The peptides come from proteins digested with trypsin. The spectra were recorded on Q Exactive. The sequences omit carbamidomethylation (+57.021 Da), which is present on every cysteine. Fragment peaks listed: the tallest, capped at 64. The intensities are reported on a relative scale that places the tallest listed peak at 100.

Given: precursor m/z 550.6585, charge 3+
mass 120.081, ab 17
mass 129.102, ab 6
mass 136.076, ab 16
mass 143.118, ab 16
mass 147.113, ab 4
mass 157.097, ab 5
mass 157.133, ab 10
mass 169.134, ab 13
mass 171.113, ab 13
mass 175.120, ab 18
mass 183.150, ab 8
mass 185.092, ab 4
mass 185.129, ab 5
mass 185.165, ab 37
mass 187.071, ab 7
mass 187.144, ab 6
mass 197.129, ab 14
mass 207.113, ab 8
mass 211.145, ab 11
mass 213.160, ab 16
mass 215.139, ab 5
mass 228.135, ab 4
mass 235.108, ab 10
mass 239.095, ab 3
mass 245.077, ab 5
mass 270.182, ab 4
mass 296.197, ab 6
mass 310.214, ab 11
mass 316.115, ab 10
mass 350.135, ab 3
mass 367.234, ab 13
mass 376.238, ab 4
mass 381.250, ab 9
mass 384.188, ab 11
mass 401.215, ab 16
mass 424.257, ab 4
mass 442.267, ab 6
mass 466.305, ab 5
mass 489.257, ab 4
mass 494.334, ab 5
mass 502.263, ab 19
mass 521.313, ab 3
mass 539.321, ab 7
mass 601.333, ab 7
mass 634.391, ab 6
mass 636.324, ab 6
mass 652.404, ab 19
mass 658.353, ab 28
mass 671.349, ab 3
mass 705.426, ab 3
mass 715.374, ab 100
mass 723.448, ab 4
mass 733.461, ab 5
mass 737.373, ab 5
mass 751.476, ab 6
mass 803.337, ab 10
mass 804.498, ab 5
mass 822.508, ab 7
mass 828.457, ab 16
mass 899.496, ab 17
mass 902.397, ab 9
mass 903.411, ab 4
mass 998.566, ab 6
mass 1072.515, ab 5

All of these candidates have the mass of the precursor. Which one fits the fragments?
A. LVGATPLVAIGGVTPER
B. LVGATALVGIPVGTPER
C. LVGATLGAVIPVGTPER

Answer A: LVGATPLVAIGGVTPER. The matched b and y ions number 16 for A, 7 for B and 7 for C.

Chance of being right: 99%
Marked peaks: 715.374 (y7), 185.165 (a2), 658.353 (y6), 502.263 (y4), 652.404 (b7), 175.120 (y1), 899.496 (y9), 401.215 (y3), 213.160 (b2), 828.457 (y8), 143.118 (internal-VA-CO), 171.113 (internal-VA), 384.188 (y3-NH3), 211.145 (internal-PL), 310.214 (internal-PLV), 157.133 (internal-AI-CO), 381.250 (internal-PLVA), 183.150 (internal-PL-CO), 822.508 (b9), 601.333 (y5), 539.321 (b6), 129.102 (internal-VG-CO), 998.566 (y10), 751.476 (b8), 442.267 (b5), 634.391 (b7-H2O), 733.461 (b8-H2O), 804.498 (b9-H2O), 185.129 (internal-AI), 494.334 (internal-PLVAI), 157.097 (internal-VG), 424.257 (b5-H2O), 270.182 (b3), 228.135 (internal-VGA), 521.313 (b6-H2O)